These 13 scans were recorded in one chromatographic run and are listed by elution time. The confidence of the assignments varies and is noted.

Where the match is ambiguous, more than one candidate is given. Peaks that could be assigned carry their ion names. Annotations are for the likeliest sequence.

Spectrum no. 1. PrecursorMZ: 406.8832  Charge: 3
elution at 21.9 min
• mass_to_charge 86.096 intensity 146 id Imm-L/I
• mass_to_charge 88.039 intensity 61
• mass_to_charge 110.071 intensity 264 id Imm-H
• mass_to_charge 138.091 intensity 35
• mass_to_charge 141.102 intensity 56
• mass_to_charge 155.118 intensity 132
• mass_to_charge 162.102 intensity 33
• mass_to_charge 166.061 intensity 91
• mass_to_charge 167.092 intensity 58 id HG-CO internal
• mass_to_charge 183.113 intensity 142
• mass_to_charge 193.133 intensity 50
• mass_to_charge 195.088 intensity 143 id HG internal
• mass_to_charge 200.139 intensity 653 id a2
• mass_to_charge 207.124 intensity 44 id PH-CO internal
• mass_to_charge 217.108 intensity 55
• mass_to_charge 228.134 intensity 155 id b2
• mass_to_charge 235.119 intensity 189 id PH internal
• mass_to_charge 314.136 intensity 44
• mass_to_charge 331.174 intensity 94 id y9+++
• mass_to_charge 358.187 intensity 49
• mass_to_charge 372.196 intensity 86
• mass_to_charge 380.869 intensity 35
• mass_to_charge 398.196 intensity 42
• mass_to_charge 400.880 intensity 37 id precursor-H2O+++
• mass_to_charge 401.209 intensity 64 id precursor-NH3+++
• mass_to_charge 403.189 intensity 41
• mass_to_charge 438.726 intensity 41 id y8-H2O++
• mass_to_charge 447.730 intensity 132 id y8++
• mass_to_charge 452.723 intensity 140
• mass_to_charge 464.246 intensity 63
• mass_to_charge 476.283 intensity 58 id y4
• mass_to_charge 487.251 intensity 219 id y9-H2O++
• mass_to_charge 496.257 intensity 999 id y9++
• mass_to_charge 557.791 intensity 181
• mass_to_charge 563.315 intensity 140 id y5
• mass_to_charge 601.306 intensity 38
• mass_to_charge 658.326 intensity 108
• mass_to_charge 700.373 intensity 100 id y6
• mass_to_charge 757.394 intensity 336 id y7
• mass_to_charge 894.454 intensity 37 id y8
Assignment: NLPHGHSTTRV
Certainty: high
Monoisotopic mass: 1217.6265 Da
Precursor error: +1.0 ppm

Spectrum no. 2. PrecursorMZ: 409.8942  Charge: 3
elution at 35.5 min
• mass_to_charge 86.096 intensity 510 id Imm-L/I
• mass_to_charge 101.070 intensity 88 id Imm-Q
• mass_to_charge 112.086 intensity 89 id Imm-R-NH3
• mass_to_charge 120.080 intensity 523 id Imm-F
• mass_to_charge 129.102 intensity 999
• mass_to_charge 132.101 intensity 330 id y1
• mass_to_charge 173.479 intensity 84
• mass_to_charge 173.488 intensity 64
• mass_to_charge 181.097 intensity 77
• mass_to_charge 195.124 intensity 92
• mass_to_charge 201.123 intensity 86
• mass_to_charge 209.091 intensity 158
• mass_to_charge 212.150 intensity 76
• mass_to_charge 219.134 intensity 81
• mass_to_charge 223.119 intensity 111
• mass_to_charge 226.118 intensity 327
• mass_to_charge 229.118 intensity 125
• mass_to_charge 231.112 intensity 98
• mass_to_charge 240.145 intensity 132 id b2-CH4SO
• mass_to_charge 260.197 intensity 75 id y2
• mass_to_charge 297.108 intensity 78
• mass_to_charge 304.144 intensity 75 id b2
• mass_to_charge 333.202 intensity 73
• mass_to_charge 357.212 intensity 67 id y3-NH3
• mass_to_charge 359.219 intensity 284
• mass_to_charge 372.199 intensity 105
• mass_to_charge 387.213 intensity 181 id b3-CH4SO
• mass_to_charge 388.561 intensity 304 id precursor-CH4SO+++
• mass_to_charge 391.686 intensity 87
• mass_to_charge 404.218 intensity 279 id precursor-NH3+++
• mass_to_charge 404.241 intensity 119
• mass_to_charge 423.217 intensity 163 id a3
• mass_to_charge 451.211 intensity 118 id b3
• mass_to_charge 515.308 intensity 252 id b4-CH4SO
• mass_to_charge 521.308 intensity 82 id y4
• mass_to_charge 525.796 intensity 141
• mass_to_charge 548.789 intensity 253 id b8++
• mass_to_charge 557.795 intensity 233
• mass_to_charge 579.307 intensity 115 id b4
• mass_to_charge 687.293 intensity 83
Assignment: RM[Oxidation]FKQFNKL
Certainty: fairly high
Monoisotopic mass: 1226.6594 Da
Precursor error: +1.1 ppm
From protein: Transcription intermediary factor 1-beta (TRIM28, Q13263)

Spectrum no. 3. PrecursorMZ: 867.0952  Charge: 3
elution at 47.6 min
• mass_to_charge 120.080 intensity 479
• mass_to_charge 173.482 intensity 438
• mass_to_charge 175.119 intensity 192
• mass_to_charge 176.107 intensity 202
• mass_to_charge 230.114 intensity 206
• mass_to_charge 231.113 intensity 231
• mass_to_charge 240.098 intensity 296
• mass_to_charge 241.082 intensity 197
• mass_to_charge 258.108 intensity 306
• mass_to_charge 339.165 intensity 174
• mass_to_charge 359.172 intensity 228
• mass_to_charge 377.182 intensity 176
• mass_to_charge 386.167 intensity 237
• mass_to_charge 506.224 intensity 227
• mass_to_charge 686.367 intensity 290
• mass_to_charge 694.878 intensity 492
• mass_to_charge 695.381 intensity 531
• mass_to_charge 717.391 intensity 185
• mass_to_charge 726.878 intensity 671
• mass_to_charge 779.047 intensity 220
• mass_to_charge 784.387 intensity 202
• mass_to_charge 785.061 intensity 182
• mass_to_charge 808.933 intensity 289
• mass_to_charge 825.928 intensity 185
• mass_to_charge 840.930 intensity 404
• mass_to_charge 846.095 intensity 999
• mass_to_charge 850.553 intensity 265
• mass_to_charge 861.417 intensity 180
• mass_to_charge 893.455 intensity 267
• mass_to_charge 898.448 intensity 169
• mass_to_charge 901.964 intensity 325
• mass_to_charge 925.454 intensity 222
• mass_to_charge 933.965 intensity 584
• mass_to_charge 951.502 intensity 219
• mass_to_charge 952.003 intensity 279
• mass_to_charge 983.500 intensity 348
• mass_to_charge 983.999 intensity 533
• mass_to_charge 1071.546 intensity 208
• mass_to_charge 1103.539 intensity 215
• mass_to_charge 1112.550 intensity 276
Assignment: no peptide assigned

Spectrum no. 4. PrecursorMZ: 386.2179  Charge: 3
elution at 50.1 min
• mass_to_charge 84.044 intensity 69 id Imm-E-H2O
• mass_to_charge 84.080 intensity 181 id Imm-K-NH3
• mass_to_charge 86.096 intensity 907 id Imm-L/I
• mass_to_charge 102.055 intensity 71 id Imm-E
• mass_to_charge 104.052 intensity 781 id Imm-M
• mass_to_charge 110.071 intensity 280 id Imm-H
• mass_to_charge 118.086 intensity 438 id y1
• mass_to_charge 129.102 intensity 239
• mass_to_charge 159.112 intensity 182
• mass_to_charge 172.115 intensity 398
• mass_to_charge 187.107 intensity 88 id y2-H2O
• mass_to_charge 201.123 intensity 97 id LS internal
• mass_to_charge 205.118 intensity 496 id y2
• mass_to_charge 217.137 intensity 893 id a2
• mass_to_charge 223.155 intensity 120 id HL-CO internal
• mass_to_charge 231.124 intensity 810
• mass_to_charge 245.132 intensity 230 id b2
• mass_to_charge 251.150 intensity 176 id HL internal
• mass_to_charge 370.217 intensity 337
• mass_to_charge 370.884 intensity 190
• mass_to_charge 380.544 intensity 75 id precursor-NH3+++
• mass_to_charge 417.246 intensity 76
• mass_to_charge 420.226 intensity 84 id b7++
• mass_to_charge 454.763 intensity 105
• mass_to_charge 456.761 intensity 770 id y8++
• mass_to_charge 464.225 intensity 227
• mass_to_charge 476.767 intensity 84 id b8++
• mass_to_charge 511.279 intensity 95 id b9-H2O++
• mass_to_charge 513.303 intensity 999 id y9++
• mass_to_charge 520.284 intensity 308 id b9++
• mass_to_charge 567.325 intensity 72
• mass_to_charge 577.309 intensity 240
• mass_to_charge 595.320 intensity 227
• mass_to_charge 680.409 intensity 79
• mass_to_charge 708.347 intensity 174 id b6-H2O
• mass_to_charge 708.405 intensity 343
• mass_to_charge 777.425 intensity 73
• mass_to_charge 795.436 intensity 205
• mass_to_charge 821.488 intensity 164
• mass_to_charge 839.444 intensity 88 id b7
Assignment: MLSEKHLISV
Certainty: high
Monoisotopic mass: 1155.6322 Da
Precursor error: -0.3 ppm
From protein: SH3KBP1-binding protein 1 (SHKBP1, Q8TBC3)

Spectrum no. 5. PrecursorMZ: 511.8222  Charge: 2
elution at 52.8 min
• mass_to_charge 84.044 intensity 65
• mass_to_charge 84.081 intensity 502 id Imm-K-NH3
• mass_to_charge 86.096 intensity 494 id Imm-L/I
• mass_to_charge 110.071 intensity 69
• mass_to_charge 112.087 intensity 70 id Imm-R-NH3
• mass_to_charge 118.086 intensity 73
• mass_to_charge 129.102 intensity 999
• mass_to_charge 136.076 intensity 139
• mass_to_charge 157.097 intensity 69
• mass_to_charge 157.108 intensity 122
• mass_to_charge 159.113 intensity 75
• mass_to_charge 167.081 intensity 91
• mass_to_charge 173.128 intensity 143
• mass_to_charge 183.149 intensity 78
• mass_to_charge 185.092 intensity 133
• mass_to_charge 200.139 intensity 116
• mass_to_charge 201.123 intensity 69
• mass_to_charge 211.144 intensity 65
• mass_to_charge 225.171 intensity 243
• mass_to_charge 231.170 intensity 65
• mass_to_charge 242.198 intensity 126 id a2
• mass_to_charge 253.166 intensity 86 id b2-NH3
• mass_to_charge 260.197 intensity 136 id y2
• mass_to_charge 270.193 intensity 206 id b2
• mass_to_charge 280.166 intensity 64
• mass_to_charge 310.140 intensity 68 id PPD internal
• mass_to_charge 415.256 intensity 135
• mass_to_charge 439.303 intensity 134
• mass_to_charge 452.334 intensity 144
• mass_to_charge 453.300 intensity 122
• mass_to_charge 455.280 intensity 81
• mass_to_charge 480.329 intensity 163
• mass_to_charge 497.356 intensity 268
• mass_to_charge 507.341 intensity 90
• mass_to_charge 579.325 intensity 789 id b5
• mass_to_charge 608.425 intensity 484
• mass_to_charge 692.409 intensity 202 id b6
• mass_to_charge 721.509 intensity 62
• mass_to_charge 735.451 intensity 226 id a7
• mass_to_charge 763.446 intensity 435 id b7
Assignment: RIPPDIAKL
Certainty: high
Monoisotopic mass: 1021.6284 Da
Precursor error: +1.4 ppm
From protein: CCR4-NOT transcription complex subunit 6-like (CNOT6L, Q96LI5)

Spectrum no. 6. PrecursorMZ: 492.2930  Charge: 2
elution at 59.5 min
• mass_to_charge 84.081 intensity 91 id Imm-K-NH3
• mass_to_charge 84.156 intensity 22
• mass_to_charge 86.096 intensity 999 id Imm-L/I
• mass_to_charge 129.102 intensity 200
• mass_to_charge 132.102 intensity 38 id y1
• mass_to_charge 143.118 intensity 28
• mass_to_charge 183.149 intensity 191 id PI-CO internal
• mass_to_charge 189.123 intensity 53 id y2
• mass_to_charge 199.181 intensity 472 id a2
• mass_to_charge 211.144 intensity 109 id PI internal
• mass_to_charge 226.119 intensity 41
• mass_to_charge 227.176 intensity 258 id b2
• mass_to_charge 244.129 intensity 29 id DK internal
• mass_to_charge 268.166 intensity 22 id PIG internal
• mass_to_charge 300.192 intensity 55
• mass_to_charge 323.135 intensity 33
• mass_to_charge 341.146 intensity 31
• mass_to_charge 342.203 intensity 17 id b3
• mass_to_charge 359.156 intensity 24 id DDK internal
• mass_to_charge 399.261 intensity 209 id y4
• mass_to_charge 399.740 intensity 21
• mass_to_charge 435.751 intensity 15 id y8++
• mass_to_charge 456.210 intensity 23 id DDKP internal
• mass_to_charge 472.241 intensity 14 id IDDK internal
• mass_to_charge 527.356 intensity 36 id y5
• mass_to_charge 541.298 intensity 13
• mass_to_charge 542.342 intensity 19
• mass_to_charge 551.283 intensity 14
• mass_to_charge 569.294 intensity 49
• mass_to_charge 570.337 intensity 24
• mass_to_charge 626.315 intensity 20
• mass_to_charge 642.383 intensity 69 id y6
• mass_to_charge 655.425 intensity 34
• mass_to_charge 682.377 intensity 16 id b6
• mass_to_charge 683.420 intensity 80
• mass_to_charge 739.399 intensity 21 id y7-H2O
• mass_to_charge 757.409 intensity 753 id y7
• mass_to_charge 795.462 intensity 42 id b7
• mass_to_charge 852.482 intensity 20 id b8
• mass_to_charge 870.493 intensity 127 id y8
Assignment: IIDDKPIGL
Certainty: high
Monoisotopic mass: 982.5699 Da
Precursor error: +1.6 ppm
From protein: Cytochrome P450 7B1 (CYP7B1, O75881)

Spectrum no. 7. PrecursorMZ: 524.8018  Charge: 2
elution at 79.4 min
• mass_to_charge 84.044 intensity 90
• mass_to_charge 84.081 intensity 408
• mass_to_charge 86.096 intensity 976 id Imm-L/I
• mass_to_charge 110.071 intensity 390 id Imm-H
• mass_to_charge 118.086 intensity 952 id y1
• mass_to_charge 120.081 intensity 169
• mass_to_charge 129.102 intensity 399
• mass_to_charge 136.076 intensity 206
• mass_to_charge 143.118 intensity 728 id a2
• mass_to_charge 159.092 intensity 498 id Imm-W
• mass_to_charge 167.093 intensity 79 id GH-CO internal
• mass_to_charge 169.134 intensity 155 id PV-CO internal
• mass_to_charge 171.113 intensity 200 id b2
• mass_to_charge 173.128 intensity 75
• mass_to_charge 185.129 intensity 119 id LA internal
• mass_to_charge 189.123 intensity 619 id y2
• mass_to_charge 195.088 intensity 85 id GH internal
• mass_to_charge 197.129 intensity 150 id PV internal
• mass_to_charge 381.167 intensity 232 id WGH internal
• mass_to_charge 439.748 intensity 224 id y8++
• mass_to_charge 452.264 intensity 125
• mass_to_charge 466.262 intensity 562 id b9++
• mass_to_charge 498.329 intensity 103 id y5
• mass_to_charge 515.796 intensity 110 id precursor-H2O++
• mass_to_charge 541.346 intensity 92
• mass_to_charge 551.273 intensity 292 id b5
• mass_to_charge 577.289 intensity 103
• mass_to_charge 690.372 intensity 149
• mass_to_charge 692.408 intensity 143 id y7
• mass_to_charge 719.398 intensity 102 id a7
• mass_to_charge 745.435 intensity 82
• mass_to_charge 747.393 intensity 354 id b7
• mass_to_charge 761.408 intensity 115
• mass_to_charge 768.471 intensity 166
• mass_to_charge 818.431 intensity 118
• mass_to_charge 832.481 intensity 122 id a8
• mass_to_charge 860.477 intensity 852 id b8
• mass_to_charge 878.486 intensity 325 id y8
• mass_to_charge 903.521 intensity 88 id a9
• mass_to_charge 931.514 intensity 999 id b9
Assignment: GLWGHPVLAV
Certainty: high
Monoisotopic mass: 1047.5866 Da
Precursor error: +2.4 ppm
From protein: DENN domain-containing protein 4C (DENND4C, Q5VZ89)

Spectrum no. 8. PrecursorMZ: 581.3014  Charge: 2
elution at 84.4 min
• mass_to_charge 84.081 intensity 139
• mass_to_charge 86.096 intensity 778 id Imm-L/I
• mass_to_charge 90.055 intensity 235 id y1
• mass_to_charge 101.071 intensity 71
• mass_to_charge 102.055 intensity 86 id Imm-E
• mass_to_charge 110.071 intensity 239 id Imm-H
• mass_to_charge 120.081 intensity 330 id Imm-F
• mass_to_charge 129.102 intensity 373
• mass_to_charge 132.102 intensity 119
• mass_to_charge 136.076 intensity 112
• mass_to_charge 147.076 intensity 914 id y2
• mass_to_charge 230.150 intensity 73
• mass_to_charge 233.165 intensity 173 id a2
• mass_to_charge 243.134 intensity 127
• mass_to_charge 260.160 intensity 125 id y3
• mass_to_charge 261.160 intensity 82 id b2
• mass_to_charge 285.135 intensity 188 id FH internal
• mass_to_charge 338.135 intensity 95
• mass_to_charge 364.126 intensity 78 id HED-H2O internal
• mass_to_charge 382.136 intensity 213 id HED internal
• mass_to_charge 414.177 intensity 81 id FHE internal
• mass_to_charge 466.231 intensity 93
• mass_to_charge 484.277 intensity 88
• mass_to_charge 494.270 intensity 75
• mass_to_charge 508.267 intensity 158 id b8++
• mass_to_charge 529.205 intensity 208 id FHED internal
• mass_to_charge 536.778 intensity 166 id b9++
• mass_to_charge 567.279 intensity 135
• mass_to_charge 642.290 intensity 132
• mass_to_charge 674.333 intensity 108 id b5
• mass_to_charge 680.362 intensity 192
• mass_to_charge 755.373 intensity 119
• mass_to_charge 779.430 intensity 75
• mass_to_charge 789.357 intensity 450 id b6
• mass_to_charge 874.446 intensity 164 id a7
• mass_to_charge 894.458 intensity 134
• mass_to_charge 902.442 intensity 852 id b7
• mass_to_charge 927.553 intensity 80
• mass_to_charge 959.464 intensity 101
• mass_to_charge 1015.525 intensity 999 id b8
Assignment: FIFHEDLLGA
Certainty: high
Monoisotopic mass: 1160.5866 Da
Precursor error: +1.4 ppm
From protein: Uncharacterized protein KIAA0232 (KIAA0232, Q92628)

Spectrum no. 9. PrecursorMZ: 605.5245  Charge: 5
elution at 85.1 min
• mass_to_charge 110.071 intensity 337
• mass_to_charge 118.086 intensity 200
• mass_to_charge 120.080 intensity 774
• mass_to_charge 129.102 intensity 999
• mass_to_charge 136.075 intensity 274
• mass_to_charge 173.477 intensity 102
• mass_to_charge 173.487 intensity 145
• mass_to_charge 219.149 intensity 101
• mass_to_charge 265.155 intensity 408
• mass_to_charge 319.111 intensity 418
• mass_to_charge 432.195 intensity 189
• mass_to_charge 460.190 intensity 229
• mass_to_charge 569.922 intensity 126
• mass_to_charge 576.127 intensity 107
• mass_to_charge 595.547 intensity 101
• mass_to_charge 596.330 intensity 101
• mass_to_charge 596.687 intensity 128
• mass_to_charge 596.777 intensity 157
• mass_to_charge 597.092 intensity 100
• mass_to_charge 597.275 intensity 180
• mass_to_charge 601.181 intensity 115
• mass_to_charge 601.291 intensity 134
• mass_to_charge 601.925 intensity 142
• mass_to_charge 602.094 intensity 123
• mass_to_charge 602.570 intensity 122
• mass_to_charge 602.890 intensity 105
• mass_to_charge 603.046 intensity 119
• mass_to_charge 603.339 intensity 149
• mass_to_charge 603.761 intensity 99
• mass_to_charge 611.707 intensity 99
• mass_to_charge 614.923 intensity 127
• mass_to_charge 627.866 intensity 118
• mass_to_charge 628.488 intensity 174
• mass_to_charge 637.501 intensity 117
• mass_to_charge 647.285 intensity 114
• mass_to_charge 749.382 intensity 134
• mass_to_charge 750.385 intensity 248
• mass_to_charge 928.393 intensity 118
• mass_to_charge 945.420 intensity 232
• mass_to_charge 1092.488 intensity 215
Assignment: not identified

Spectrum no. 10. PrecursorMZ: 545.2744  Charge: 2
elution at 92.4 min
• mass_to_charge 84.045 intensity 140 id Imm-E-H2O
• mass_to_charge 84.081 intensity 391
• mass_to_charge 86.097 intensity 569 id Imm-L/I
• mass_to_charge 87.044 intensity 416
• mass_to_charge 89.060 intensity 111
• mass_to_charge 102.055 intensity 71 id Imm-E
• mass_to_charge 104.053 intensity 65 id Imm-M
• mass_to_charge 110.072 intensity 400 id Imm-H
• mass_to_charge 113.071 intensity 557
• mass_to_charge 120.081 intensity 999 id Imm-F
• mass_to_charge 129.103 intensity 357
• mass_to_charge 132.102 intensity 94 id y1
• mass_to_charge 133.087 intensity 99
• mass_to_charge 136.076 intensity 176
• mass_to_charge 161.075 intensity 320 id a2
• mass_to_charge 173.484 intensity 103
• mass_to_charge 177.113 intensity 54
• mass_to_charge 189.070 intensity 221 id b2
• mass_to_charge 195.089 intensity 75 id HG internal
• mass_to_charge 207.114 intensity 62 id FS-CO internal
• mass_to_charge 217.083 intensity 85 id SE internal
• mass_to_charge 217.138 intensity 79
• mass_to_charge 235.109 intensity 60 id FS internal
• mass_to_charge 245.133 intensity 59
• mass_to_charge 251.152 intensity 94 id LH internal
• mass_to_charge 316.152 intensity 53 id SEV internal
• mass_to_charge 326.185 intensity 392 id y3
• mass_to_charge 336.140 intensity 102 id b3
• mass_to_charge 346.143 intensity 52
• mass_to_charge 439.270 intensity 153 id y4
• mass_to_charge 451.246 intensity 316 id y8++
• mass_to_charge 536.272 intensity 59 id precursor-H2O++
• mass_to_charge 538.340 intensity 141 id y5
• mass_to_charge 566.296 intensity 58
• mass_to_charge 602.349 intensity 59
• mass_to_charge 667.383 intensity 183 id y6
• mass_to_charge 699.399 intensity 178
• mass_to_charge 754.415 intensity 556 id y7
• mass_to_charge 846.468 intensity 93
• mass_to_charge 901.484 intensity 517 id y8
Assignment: GMFSEVLHGL
Certainty: high
Monoisotopic mass: 1088.5325 Da
Precursor error: +1.6 ppm
From protein: Ceramide kinase (CERK, Q8TCT0)

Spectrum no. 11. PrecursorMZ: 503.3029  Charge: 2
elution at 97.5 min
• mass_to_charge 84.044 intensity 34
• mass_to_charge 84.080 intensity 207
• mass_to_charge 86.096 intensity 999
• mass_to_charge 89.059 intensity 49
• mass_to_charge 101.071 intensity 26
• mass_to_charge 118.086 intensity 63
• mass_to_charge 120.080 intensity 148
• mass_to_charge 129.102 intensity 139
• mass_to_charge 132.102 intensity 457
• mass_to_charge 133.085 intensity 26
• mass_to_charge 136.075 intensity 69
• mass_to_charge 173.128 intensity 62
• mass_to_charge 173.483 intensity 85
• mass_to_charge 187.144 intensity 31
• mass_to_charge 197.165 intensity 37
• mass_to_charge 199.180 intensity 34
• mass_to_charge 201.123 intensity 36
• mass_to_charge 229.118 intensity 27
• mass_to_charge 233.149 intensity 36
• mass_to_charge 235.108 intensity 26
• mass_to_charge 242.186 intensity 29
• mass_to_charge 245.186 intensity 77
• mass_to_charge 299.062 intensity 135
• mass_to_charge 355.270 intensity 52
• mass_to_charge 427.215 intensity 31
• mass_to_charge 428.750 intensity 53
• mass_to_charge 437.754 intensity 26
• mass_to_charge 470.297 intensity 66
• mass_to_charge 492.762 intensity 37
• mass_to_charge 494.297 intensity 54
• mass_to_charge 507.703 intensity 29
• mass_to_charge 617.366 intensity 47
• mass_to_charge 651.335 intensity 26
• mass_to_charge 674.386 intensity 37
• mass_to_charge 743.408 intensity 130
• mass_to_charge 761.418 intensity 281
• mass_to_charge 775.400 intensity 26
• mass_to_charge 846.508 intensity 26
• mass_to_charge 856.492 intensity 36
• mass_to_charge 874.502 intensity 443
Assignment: no reliable match

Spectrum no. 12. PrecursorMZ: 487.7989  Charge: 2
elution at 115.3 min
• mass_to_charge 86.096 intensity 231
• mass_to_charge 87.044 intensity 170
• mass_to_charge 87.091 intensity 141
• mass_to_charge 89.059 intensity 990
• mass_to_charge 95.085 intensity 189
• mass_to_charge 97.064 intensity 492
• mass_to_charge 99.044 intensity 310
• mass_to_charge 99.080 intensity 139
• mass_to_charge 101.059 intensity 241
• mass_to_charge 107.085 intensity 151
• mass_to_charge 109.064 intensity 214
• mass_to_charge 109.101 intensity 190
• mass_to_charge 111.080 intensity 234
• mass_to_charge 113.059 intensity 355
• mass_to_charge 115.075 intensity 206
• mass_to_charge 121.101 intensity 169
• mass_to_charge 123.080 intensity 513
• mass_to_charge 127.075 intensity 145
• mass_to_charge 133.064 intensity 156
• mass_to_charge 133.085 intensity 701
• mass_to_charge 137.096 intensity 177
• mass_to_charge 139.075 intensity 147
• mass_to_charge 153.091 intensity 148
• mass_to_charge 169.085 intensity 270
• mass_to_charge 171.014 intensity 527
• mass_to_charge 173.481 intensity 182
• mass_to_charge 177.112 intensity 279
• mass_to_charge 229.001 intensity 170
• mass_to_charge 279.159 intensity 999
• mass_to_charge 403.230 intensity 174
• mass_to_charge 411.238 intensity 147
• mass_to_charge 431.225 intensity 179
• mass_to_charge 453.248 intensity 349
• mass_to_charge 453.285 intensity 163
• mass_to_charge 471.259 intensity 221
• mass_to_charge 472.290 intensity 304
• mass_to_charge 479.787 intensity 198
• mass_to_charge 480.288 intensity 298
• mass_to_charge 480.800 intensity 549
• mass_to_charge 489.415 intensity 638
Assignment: unassigned

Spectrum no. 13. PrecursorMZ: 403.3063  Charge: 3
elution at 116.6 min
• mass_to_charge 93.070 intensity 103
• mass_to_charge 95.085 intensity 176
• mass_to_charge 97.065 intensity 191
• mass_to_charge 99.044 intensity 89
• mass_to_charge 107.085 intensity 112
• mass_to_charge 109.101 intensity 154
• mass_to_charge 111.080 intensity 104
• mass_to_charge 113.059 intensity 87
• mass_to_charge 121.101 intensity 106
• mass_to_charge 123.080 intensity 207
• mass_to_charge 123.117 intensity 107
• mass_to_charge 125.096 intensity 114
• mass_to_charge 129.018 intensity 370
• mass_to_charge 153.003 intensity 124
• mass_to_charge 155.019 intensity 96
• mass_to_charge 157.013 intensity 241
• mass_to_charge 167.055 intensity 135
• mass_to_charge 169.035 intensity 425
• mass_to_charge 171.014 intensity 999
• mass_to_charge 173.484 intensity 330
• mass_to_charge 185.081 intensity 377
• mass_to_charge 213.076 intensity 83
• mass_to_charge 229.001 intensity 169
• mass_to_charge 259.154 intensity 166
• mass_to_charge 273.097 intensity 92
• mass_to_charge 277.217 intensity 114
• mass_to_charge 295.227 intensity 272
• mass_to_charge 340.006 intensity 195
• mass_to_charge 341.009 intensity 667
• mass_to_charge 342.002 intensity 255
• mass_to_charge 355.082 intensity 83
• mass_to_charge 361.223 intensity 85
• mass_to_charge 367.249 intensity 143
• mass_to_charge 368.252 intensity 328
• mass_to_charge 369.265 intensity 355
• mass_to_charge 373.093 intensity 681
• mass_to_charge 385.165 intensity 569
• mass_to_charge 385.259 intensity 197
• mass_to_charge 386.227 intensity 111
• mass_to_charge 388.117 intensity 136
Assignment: unassigned

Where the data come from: Source species: Homo sapiens. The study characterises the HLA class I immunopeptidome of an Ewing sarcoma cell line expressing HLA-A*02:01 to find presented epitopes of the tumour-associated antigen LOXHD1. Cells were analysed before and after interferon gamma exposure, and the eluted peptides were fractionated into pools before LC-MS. Recorded for this sample: run type: fraction series; strain: SK-N-MC expressing HLA-A*02:01; material: cells; health: Ewing sarcoma; treatment: interferon gamma; dose: 100 IU/mL; time: 24 h; extract: HLA class I peptides (bb7.2 immunoprecipitation); fraction: 10. Digestion enzyme: none used. The spectra come from Orbitrap Fusion, and fragmentation was by HCD.